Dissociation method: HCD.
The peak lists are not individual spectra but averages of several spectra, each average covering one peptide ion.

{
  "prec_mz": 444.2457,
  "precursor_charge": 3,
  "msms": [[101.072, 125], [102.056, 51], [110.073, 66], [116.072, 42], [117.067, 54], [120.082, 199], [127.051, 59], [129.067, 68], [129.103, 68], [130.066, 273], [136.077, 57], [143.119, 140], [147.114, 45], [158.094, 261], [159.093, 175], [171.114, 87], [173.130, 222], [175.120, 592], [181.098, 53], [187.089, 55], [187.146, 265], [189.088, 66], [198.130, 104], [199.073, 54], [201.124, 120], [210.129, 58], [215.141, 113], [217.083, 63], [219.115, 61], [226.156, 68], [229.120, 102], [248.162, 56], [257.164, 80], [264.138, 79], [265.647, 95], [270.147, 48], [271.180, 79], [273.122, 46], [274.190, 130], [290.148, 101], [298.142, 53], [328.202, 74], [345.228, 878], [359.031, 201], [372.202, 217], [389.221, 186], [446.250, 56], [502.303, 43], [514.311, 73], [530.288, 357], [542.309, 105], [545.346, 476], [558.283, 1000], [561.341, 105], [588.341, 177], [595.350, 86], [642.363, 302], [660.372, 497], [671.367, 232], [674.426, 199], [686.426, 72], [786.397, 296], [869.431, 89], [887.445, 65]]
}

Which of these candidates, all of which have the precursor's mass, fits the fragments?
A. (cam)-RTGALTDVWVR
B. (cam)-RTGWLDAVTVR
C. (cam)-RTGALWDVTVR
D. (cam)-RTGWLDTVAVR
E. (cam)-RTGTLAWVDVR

D fits best.

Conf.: 0.99
Annotation:
  558.28 b(4)
  345.23 y(3)
  175.12 y(1)
  660.37 y(6)
  545.35 y(5)
  530.29 a(4)
  642.36 y(6)-H2O
  786.40 b(6)
  158.09 b(2)++
  671.37 b(5)
  173.13 internal TV-CO
  372.20 b(3)
  159.09 immonium W
  143.12 internal VA-CO
  274.19 y(2)
  201.12 internal TV
  229.12 internal LD
  869.43 b(7)-H2O
  171.11 internal VA
  257.16 y(2)-NH3
  328.20 y(3)-NH3
  189.09 internal DT-CO
  887.45 b(7)
  217.08 internal DT
  199.07 internal DT-H2O